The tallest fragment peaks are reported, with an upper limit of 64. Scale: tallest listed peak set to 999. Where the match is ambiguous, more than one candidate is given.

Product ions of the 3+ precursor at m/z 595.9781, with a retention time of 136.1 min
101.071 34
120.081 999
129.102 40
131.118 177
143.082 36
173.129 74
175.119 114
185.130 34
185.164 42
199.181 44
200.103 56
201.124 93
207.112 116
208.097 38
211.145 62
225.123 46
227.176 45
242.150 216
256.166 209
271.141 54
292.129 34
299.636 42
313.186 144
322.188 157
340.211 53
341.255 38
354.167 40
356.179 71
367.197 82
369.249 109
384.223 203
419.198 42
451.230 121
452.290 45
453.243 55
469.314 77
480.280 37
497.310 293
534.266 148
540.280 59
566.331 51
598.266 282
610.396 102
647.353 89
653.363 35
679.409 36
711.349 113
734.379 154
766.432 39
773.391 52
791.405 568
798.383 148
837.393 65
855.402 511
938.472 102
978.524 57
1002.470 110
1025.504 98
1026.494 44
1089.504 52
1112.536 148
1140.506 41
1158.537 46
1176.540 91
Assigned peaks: immonium Q at 101.071; immonium F at 120.081; internal AA at 143.082; internal IS-CO at 173.129; y_1+ at 175.119; internal AL at 185.130; internal LI-CO at 199.181; internal QA at 200.103; internal IS at 201.124; b_2-NH3+ at 225.123; internal LI at 227.176; b_2+ at 242.150; internal AAL at 256.166; internal QAA at 271.141; internal SFG at 292.129; y_4++ at 299.636; b_3+ at 313.186; y_2+ at 322.188; y_5++ at 356.179; b_4-NH3+ at 367.197; internal AALI at 369.249; b_4+ at 384.223; y_7-H2O++ at 419.198; y_3+ at 451.230; a_5+ at 469.314; b_5-NH3+ at 480.280; b_5+ at 497.310; y_4-CH4SO+ at 534.266; y_4+ at 598.266; b_6+ at 610.396; y_5-CH4SO+ at 647.353; b_7-H2O+ at 679.409; y_5+ at 711.349; y_6-CH4SO+ at 734.379; y_7-CH4SO+ at 791.405; y_6+ at 798.383; y_7-H2O+ at 837.393; y_7+ at 855.402; y_8-CH4SO+ at 938.472; y_8+ at 1002.470; y_9-CH4SO+ at 1025.504; y_9+ at 1089.504; y_10-CH4SO+ at 1112.536; y_10-H2O+ at 1158.537; y_10+ at 1176.540
Proposed sequence: LQAALISSFGSLM(ox)EFR
Match probability: 99%
Calculated mass: 1784.9131 Da
Mass error: -0.4 ppm
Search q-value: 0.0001
From protein: Small ribosomal subunit protein mS43 (MRP1, P10662)
Protein's organism: Saccharomyces cerevisiae
Order not fixed by the main ion series: L1-Q2

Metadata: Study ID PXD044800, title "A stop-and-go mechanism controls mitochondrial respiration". The sample was prepared from Saccharomyces cerevisiae. Protease: trypsin. Instrument | Orbitrap Exploris 480.